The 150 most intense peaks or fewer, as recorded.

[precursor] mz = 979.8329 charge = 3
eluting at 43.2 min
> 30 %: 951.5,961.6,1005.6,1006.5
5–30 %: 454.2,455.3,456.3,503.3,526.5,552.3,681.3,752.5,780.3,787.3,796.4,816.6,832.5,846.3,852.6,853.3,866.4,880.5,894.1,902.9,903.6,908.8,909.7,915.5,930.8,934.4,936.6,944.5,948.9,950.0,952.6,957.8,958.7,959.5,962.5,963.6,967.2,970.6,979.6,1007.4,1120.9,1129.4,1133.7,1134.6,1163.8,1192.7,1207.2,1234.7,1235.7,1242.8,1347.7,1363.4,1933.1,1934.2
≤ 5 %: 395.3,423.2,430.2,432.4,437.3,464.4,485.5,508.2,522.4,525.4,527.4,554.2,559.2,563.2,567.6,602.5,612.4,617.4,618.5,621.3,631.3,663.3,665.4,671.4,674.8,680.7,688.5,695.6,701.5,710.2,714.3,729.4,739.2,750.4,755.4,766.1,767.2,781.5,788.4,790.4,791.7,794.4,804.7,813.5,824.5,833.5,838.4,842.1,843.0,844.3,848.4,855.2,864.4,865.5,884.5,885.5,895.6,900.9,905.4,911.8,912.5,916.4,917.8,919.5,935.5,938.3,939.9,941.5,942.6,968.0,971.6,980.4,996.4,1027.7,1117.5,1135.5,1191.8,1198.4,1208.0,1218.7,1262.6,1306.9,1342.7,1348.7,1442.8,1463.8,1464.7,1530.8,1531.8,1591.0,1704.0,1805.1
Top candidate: IVLQASSNAHLGPSSQLTQPQVEEM[Oxidation]TR (very strong)
Formula: C123H205N37O44S | Calculated monoisotopic mass: 2936.4662 Da | Precursor error: +3.6 ppm | Bond coverage: 15 of 26 | Protein match: YbjN domain-containing protein (L860_07950, A0A9X5LTS2) | Location: 70-96 | Species: Cutibacterium granulosum | Precursor neutral mass: 2936.477 Da
Annotation: 1005.6 [y8] | 1006.5 [y8 M+1] | 967.2 [b19++] | 1234.7 [y10] | 1133.7 [y9] | 503.3 [y8++] | 902.9 [y16++ or b18++] | 681.3 [y5] | 1242.8 [y23++] | 1207.2 [y22++] | 816.6 [y14-H2O++] | 852.6 [b17++] | 1934.2 [b19 M+1] | 1933.1 [b19] | 552.3 [y4] | 780.3 [y6] | 1235.7 [y10 M+1] | 1347.7 [y11] | 884.5 [b9] | 688.5 [b14++] | 1191.8 [b12] | 1704.0 [b17] | 525.4 [b5] | 813.5 [b8] | 1348.7 [y11 M+1] | 885.5 [b9 M+1] | 1805.1 [b18] | 437.3 [b4-NH3] | 423.2 [y3] | 612.4 [b6]

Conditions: The analysed material came from Cutibacterium granulosum DSM 20700. The peptides come from proteins digested with trypsin. The peptide ions were fragmented by CID; the mass spectrometer was Orbitrap Fusion Lumos. Expect fragment mass errors of up to 0.5 m/z.